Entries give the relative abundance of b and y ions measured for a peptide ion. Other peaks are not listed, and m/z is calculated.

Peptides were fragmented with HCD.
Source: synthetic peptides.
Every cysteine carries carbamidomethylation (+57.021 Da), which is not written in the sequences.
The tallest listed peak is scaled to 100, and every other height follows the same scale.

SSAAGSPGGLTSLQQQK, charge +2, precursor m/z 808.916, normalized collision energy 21
	1470.718:2 (b16)
	1300.686:13 (y13)
	1243.664:9 (y12)
	1214.601:3 (b14)
	1156.632:100 (y11)
	1086.543:3 (b13)
	1059.579:6 (y10)
	1002.558:4 (y9)
	945.536:4 (y8)
	886.427:5 (b11)
	832.452:13 (y7)
	785.379:4 (b10)
	731.405:10 (y6)
	721.884:15 (y15²⁺)
	686.365:14 (y14²⁺)
	672.295:2 (b9)
	650.846:12 (y13²⁺)
	644.373:4 (y5)
	622.336:12 (y12²⁺)
	578.820:37 (y11²⁺)
	531.289:10 (y4)
	461.199:33 (b6)
	403.230:6 (y3)
	374.167:6 (b5)
	317.146:9 (b4)
	275.171:5 (y2)
	246.108:6 (b3)
	175.071:1 (b2)
	147.113:4 (y1)

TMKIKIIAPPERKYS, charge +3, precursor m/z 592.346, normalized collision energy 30
	1173.663:2 (y10)
	1060.579:7 (y9)
	947.495:19 (y8)
	899.575:19 (b8)
	876.457:66 (y7)
	828.538:4 (b7)
	779.405:50 (y6)
	771.972:22 (y13²⁺)
	715.453:9 (b6)
	707.924:7 (y12²⁺)
	682.352:3 (y5)
	651.382:8 (y11²⁺)
	602.369:4 (b5)
	587.335:5 (y10²⁺)
	553.309:3 (y4)
	530.793:2 (y9²⁺)
	498.817:3 (b9²⁺)
	450.291:5 (b8²⁺)
	438.732:100 (y7²⁺)
	414.772:4 (b7²⁺)
	390.206:6 (y6²⁺)
	361.190:4 (b3)
	358.230:2 (b6²⁺)
	269.113:2 (y2)
	233.095:8 (b2)
	106.050:2 (y1)

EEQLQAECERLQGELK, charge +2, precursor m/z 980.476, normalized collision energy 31
	1700.754:14 (b14)
	1573.800:7 (y13)
	1514.690:13 (b12)
	1460.716:48 (y12)
	1386.632:6 (b11)
	1332.658:100 (y11)
	1273.548:14 (b10)
	1261.620:53 (y10)
	1132.578:42 (y9)
	915.954:22 (y15²⁺)
	907.423:7 (b15²⁺)
	851.433:48 (y14²⁺)
	850.881:5 (b14²⁺)
	843.505:19 (y7)
	787.404:34 (y13²⁺)
	730.862:21 (y12²⁺)
	699.331:7 (b6)
	687.404:14 (y6)
	628.294:8 (b5)
	574.320:16 (y5)
	500.235:32 (b4)
	446.261:49 (y4)
	389.239:5 (y3)
	387.151:99 (b3)
	260.197:67 (y2)
	259.092:12 (b2)
	147.113:30 (y1)

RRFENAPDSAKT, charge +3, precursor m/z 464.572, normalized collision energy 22
	689.346:1 (y7)
	636.826:22 (b11²⁺)
	618.309:1 (y6)
	618.304:1 (y11²⁺)
	572.778:100 (b10²⁺)
	537.260:11 (b9²⁺)
	493.744:28 (b8²⁺)
	406.230:7 (y4)
	387.704:1 (b6²⁺)
	352.185:1 (b5²⁺)
	319.198:1 (y3)
	309.658:1 (y6²⁺)
	295.164:1 (b4²⁺)
	248.160:5 (y2)
	120.066:7 (y1)

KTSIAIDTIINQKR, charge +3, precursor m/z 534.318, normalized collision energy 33
	1284.763:1 (y11)
	1171.679:9 (y10)
	1100.642:12 (y9)
	987.558:32 (y8)
	943.546:10 (b9)
	872.531:17 (y7)
	830.462:23 (b8)
	771.484:18 (y6)
	736.925:15 (y13²⁺)
	729.414:20 (b7)
	686.401:15 (y12²⁺)
	658.399:100 (y5)
	642.885:5 (y11²⁺)
	614.387:11 (b6)
	586.343:19 (y10²⁺)
	550.825:11 (y9²⁺)
	545.315:77 (y4)
	501.303:19 (b5)
	494.283:10 (y8²⁺)
	436.769:11 (y7²⁺)
	431.272:14 (y3)
	430.266:5 (b4)
	415.735:4 (b8²⁺)
	386.245:6 (y6²⁺)
	365.211:1 (b7²⁺)
	329.703:19 (y5²⁺)
	317.182:1 (b3)
	307.697:1 (b6²⁺)
	303.214:7 (y2)
	273.161:8 (y4²⁺)
	230.150:5 (b2)
	175.119:22 (y1)

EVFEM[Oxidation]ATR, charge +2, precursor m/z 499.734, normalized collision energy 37
	869.419:2 (y7)
	770.350:81 (y6)
	623.282:93 (y5)
	494.239:100 (y4)
	385.679:13 (y6²⁺)
	376.187:1 (b3)
	347.204:91 (y3)
	276.167:38 (y2)
	247.623:5 (y4²⁺)
	229.118:38 (b2)
	175.119:53 (y1)

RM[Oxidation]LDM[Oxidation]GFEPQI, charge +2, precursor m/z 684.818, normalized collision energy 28
	1237.534:3 (b10)
	1012.423:100 (b8)
	883.380:19 (b7)
	736.312:10 (b6)
	679.290:5 (b5)
	532.255:8 (b4)
	506.715:4 (b8²⁺)
	442.194:3 (b7²⁺)
	368.659:4 (b6²⁺)
	357.213:76 (y3)
	260.160:8 (y2)
	132.102:2 (y1)